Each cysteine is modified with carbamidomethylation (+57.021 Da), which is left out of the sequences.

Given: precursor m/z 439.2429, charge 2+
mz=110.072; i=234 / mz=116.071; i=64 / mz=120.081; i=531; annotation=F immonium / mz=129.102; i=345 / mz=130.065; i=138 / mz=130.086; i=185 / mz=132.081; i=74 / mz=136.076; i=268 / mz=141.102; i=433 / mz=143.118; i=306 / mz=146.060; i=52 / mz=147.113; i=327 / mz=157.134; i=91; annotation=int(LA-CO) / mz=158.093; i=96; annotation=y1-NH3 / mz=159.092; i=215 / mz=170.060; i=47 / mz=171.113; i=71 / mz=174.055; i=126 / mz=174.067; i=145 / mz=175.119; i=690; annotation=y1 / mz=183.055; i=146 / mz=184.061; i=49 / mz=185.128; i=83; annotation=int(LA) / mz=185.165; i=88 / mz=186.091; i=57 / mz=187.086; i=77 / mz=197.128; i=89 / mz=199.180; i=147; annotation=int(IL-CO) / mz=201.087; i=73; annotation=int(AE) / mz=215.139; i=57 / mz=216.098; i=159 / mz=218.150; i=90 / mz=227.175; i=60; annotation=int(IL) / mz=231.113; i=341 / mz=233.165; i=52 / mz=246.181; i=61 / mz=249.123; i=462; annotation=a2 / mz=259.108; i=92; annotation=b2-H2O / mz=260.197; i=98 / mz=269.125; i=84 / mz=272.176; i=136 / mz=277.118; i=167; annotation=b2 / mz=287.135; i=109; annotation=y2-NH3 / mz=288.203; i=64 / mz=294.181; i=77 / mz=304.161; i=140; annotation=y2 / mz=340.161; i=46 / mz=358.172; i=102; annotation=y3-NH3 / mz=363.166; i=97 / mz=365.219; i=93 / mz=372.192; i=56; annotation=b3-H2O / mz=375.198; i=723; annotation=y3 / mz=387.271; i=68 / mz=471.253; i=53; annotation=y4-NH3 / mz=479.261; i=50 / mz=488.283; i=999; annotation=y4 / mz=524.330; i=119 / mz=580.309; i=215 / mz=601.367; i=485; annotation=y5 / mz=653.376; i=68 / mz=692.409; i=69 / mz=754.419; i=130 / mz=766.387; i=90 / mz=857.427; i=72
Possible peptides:
  EFILAER [0.99]
PTMs: none
Calculated monoisotopic mass: 876.4705 Da
Error: +0.8 ppm
Backbone bonds with an ion: 5 of 6
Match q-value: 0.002
Residues the ladder does not order: E1-F2

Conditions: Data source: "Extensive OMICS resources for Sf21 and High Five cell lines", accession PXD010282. Species listed for the study: Spodoptera frugiperda and Trichoplusia ni. The proteins had been digested by trypsin. Note that fragments of known charge are reported as if singly charged.